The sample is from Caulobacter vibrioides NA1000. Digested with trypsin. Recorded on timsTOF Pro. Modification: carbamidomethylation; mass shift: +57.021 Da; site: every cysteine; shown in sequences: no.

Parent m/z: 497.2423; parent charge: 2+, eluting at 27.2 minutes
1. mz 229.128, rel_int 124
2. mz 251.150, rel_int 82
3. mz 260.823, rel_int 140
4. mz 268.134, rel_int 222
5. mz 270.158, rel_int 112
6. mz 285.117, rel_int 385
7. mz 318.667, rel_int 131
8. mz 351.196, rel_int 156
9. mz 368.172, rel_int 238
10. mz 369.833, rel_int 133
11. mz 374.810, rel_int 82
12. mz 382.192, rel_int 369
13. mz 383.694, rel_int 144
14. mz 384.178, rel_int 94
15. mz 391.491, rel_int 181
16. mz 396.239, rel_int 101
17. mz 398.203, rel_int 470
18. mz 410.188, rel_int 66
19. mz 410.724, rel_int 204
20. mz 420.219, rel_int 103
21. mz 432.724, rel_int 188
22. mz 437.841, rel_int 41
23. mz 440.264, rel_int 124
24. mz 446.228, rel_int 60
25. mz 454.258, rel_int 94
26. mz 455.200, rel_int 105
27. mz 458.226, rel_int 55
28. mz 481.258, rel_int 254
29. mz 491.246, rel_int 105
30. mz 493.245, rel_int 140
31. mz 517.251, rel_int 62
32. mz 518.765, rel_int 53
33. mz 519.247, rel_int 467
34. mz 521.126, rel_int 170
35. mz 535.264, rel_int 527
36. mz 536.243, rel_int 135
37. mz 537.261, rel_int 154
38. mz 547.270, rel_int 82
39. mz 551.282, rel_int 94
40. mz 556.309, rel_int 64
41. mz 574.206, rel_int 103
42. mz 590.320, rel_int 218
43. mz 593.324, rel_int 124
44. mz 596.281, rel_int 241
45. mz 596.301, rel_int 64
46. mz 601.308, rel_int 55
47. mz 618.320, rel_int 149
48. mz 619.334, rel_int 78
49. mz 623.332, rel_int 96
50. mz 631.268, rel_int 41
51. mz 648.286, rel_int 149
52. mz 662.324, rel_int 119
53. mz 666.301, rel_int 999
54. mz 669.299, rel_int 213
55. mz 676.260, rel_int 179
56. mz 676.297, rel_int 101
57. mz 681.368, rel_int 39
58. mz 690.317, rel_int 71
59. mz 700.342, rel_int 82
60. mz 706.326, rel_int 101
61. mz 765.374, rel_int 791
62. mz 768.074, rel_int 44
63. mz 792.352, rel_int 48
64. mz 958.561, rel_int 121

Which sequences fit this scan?
DLVMHLHE
Posterior probability: 99%
Alternative assignments: none in contention

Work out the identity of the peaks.
666.301  y5
765.374  y6
535.264  y4
398.203  y3
519.247  int. MHLH
285.117  y2
382.192  int. MHL
481.258  int. LVMH
596.281  b5
368.172  int. VMH
268.134  y4++
648.286  y5-H2O
517.251  y4-H2O

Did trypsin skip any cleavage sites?
Zero.